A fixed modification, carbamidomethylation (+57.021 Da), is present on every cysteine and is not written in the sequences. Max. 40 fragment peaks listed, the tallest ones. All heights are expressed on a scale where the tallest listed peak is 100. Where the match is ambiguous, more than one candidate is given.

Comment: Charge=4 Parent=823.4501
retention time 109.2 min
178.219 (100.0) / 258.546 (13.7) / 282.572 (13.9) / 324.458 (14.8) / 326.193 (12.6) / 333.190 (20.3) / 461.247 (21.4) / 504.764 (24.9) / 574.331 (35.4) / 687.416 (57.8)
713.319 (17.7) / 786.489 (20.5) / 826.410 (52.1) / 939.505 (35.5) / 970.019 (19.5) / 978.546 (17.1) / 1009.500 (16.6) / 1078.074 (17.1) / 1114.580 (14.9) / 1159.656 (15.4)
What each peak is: 333.19 = y3 | 461.25 = y4 | 574.33 = y5 | 687.42 = y6 | 713.32 = b7 | 786.49 = y7 | 826.41 = b8 | 939.51 = b9 | 970.02 = y16-NH3 2+ | 978.55 = y16 2+
Plausible peptides:
1. IPCVDAGLISPLVQLLNSK[GG]DQEVLLQTGR - 90%
Modified residues: a diglycine remnant of ubiquitin on K19
Elemental formula: C143H244N40O46S
Share of listed intensity explained: 55%
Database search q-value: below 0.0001
Neutral mass: 3289.771 Da
Order not shown by the fragments: I1-G7, S10-V13, Q14-E22, T27-R29

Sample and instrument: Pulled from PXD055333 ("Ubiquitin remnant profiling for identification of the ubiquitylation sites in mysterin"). Sample origin: Homo sapiens. Sample details: strain: HEK293T; material: cells; genotype: mysterin RING finger mutant (H4014N) overexpression; extract: K-ε-GG ubiquitin remnant peptide enrichment. Digest: trypsin. Fragmentation by HCD; spectra measured on Orbitrap Fusion Lumos.